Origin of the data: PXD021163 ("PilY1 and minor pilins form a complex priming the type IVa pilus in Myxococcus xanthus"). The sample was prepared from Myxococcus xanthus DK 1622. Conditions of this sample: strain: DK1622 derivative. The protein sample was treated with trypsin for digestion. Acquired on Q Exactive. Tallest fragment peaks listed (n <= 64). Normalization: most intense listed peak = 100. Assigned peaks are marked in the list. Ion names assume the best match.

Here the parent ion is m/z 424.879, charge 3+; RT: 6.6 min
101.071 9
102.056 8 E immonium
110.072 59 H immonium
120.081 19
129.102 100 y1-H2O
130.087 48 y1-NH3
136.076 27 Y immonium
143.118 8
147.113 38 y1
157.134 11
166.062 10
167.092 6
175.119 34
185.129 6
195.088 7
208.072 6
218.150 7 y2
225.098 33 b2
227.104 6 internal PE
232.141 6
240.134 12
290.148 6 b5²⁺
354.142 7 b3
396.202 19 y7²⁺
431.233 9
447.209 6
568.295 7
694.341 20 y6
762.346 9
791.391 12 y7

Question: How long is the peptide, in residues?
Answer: It contains 11 residues.

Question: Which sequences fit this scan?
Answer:
#1 SHEKPPESYAK, confident, 99%